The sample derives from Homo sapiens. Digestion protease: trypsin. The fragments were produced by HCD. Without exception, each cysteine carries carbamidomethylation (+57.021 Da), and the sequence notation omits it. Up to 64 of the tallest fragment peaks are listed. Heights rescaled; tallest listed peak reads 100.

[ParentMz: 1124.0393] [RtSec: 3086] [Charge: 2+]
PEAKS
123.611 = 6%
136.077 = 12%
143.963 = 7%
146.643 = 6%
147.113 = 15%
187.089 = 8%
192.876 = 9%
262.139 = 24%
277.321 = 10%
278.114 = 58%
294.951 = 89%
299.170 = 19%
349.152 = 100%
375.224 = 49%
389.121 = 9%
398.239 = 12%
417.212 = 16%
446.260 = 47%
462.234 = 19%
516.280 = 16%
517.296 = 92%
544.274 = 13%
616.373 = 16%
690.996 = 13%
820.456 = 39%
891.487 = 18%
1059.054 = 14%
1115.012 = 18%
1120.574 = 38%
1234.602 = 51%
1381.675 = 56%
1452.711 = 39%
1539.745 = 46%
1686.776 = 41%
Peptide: YNALVM(ox)SAFNNDAGFVAALDK
Estimated probability: 0.99
Molecular formula: C100H151N25O32S | Mass error: -1.7 ppm | Share of listed intensity explained: 78% | From protein: Cullin-1 (CUL1, Q13616) | Protein positions: 377-397 | Organism: Homo sapiens | Neutral mass: 2246.064 Da | Order not fixed by the main ion series: Y1-N2, N11-D12, G14-F15
Marked peaks:
ion	m/z
b3	349.152
y5	517.296
b2	278.114
y13	1381.675
y12	1234.602
y3	375.224
y4	446.260
y15	1539.745
y16	1686.776
y14	1452.711
y8	820.456
y11	1120.574
y2	262.139
NAL internal	299.170
b4	462.234
y9	891.487
y6	616.373
y1	147.113
b5-NH3	544.274
imm. Y	136.077
NALV internal	398.239